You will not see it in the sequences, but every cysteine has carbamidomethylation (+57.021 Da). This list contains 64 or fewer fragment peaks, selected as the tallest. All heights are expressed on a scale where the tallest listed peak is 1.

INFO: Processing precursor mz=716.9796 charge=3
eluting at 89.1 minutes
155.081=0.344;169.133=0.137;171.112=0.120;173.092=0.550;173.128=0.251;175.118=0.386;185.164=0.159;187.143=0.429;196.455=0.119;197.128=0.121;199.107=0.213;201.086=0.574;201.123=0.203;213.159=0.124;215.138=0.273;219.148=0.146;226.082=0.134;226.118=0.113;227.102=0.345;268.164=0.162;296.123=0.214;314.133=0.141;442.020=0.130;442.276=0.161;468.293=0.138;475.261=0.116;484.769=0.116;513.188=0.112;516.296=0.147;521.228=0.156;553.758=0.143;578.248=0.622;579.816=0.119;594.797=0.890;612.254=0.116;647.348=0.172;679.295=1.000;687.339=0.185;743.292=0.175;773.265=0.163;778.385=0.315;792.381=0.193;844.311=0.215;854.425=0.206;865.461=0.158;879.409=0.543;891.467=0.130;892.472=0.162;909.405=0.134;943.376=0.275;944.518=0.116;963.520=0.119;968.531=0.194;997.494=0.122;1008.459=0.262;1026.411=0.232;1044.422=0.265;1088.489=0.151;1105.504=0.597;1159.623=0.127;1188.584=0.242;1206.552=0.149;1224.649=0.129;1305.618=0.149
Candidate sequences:
1. AEMSCGHAVTPESLTGWCR (0.99)
Matched intensity: 59% | Bond coverage: 13 of 18 | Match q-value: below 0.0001 | Organism: Sparus aurata | Observed mass: 2147.917 Da | Order not shown by the fragments: A1-E2, S4-H7, W17-C18
What each peak is:
ion	m/z
int(AV)	171.112
a2	173.092
int(VT-CO)	173.128
y1	175.118
int(LT-CO)	187.143
int(LT-H2O)	197.128
int(TP)	199.107
b2	201.086
int(VT)	201.123
int(LT)	215.138
int(PE)	227.102
int(PES-H2O)	296.123
int(PES)	314.133
y3	521.228
y4	578.248
y5	679.295
b7	773.265
y6	792.381
b8	844.311
y7	879.409
y16²⁺	909.405
b9	943.376
y8	1008.459
b10-H2O	1026.411
b10	1044.422
y9-NH3	1088.489
y9	1105.504
y10	1206.552
y11	1305.618

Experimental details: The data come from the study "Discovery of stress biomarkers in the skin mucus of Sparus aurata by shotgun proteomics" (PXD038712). The specimen is from Sparus aurata. Experimental condition: material: skin mucus; treatment: repeated net-handling. Enzyme used for proteolysis: trypsin. What were the spectra measured on? Q Exactive.